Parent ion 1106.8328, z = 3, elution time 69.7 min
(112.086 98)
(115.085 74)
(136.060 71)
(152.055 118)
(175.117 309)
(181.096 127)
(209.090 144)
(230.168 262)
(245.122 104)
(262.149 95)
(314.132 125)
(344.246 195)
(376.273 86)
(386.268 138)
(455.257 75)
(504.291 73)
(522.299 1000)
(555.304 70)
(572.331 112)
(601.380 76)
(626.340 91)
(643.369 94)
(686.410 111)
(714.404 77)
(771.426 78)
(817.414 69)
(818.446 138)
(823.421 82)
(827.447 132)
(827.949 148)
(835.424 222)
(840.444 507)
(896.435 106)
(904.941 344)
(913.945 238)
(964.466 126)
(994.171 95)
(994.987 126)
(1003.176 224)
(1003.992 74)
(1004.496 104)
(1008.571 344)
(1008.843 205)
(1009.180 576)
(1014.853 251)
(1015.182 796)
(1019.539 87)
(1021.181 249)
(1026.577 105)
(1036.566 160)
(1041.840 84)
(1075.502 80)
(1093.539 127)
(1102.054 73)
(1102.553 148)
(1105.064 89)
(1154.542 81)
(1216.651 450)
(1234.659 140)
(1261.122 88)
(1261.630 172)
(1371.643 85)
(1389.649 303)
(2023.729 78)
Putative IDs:
1. [TMT6plex]-RGEAAGS[Phospho]PVPT[Phospho]PPRS[Phospho]PAQEEPTDFLSR, 95%
Modified residues: a TMT 6/10/11-plex tag on the N-terminus, phosphorylation on S7, phosphorylation on T11 and phosphorylation on S15 | Error: +1.3 ppm | Cleavages seen: 11 of 26 | From protein: Bcl-2-like protein 12 (BCL2L12, Q9HB09) | Location: 23-49 | Neutral mass: 3317.477 Da | Order taken from the database: G2-E3, S7-S15, P16-E19, P21-D23, F24-L25
Annotation:
m/z 175.12: y1
m/z 262.15: y2
m/z 522.30: y4
m/z 835.42: y7
m/z 964.47: y8
m/z 1389.65: y12
m/z 386.27: b1
m/z 572.33: b3
m/z 643.37: b4
m/z 714.40: b5
m/z 771.43: b6
m/z 245.12: y2-NH3
m/z 504.29: y4-H2O
m/z 817.41: y7-H2O
m/z 1075.50: y9-H2O
m/z 1371.64: y12-H2O
m/z 904.94: y16-H3PO4++
m/z 555.30: b3-NH3
m/z 626.34: b4-NH3
m/z 840.44: b7-H3PO4
m/z 1036.57: b9-H3PO4
m/z 686.41: a5
m/z 314.13: internal PTD
m/z 112.09: R-NH3 immonium
m/z 230.17: cleaved tag

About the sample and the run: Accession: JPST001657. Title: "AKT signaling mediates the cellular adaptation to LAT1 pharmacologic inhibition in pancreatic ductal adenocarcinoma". The sample was sourced from Homo sapiens. The study asks how pancreatic cancer cells adapt to pharmacologic inhibition of the amino acid transporter LAT1. MIA PaCa-2 cells were treated with the LAT1 inhibitor JPH203, and a second experiment combined it with the AKT inhibitor MK-2206. Each experiment is one TMT-multiplexed set: the phosphoproteomics set was enriched by IMAC and run as several fractions, and the combination set was run as two runs. Peptides were produced with trypsin as the protease. Instrument = Q Exactive.